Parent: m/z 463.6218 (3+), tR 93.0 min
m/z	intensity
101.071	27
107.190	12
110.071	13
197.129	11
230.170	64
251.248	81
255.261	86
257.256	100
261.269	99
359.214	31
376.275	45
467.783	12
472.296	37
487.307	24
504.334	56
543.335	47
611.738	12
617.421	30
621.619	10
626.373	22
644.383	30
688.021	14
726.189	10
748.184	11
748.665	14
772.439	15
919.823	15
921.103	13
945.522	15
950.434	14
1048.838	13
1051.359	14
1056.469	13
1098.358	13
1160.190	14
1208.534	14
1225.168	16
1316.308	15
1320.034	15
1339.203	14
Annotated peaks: 376.28 [y1 +K[TMT6plex]] | 504.33 [y2 +Q] | 617.42 [y3 +I] | 359.21 [b1 +[TMT6plex]-E] | 472.30 [b2 +L] | 543.34 [b3 +A] | 644.38 [b4 +T] | 772.44 [b5 +Q] | 487.31 [y2-NH3] | 626.37 [b4-H2O] | 101.07 [immonium Q] | 230.17 [cleaved tag]
Candidate sequences: {"[TMT6plex]-ELATQIQK[TMT6plex]": "99%"}
Bonds covered: 7 of 7
Taxon: Mytilus galloprovincialis
Precursor neutral mass: 1387.844 Da

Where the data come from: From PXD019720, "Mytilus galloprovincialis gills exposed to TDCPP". This sample is of Mytilus galloprovincialis origin. Sample conditions: run type: fraction series; material: gills; mixed conditions: control, solvent control (acetone) and TDCPP 10 µg/L at 7 and 28 days; extract: high pH reversed-phase peptide fraction; fraction: fraction 5. Digestion: trypsin. Acquisition instrument: LTQ Orbitrap Elite.